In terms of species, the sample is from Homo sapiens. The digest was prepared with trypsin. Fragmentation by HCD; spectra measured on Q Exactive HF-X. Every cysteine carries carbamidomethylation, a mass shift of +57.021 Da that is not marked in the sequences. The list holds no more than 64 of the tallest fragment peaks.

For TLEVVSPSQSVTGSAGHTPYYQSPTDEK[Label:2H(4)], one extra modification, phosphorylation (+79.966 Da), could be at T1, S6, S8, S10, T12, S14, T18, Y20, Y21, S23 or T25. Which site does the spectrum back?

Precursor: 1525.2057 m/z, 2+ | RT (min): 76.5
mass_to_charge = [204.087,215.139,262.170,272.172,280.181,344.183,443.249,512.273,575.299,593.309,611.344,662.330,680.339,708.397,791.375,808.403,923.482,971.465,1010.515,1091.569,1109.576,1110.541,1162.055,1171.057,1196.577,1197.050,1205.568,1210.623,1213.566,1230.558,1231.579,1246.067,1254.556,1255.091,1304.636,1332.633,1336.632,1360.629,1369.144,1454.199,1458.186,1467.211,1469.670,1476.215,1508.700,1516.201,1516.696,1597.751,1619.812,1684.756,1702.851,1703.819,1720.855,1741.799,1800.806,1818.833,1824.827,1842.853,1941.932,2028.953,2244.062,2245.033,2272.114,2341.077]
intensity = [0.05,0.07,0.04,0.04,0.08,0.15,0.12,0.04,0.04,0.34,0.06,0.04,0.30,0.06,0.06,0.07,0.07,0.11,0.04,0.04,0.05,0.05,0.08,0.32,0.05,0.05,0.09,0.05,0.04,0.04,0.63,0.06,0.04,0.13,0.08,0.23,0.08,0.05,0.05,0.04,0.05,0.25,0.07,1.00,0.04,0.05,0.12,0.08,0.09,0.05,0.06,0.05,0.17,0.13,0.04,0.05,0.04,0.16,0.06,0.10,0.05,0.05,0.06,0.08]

y22++ at 1171.057, y21 at 2244.062 and y22 at 2341.077 can be explained by S6 but not by S8. Take y22++ at 1171.057, y19 at 2028.953 and y22 at 2341.077: this evidence fits S6 and not S10. Looking at b2 at 215.139, b3 at 344.183 and b4 at 443.249, the match is with S6, not with T1. Modified at S6: TLEVVS[Phospho]PSQSVTGSAGHTPYYQSPTDEK[Label:2H(4)].

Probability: 98%
Matched peaks: 280.181 y2 +EK[Label:2H(4)], 593.309 y5 +PTD, 680.339 y6 +S, 808.403 y7 +Q, 971.465 y8 +Y, 1231.579 y10 +PY, 1332.633 y11 +T, 1469.670 y12 +H, 1597.751 y14 +AG, 1684.756 y15 +S, 1741.799 y16 +G, 1842.853 y17 +T, 1941.932 y18 +V, 2028.953 y19 +S, 2244.062 y21 +SQ, 2341.077 y22 +P, 1171.057 y22++, 1254.556 y23++ +S[Phospho], 215.139 b2 +TL, 344.183 b3 +E, 443.249 b4 +V, 1818.833 b18, 262.170 y2-H2O, 575.299 y5-H2O, 662.330 y6-H2O, 791.375 y7-NH3, 1213.566 y10-H2O, 1508.700 y13-H2O, 1824.827 y17-H2O, 1162.055 y22-H2O++, 1205.568 y23-H3PO4++, 1255.091 y24-H3PO4++, 1304.636 y25-H3PO4++, 1369.144 y26-H3PO4++, 611.344 b6-H3PO4, 708.397 b7-H3PO4, 923.482 b9-H3PO4, 1010.515 b10-H3PO4, 1109.576 b11-H3PO4, 1210.623 b12-H3PO4, 1619.812 b17-H3PO4, 1720.855 b18-H3PO4, 1800.806 b18-H2O, 2272.114 b22-H3PO4, 1336.632 b26-H3PO4++, 1476.215 p-H3PO4++, 1516.201 p-H2O++, 1516.696 p-NH3++